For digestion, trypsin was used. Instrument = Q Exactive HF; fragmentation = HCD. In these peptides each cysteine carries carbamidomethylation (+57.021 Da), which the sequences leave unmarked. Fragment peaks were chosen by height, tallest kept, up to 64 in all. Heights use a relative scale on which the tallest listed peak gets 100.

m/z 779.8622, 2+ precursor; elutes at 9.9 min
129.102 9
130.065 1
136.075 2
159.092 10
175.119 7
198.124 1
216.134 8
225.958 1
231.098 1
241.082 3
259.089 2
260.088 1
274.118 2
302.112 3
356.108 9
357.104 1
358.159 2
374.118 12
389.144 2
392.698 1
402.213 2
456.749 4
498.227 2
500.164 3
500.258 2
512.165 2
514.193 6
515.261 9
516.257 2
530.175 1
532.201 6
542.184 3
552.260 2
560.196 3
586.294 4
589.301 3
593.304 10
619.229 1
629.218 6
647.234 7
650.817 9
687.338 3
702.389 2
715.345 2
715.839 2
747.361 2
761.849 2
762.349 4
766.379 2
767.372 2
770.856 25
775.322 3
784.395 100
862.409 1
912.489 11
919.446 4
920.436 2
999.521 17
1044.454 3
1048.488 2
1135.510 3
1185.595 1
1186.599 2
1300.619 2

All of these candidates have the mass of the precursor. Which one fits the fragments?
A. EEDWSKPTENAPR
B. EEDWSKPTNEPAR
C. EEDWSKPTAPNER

C
The counts of b and y ions that match are 19 for A, 19 for B and 21 for C.

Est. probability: 99%
Fragment annotation: [(159.092, "imm. W"), (175.119, "y1+"), (198.124, "internal SK-H2O"), (216.134, "internal SK"), (231.098, "a2+"), (241.082, "b2-H2O+"), (259.089, "b2+"), (274.118, "internal WS"), (302.112, "internal DW"), (356.108, "b3-H2O+"), (374.118, "b3+"), (389.144, "internal DWS"), (392.698, "y7++"), (402.213, "internal WSK"), (456.749, "y8++"), (498.227, "y4-NH3+"), (500.258, "y9++"), (515.261, "y4+"), (532.201, "a4+"), (542.184, "b4-H2O+"), (560.196, "b4+"), (586.294, "y5+"), (593.304, "y10++"), (629.218, "b5-H2O+"), (647.234, "b5+"), (650.817, "y11++"), (687.338, "y6+"), (715.345, "y12++"), (766.379, "y7-H2O+"), (767.372, "y7-NH3+"), (770.856, "p-H2O++"), (775.322, "b6+"), (784.395, "y7+"), (912.489, "y8+"), (999.521, "y9+"), (1044.454, "b9+"), (1185.595, "y10+"), (1186.599, "y10+ 13C"), (1300.619, "y11+")]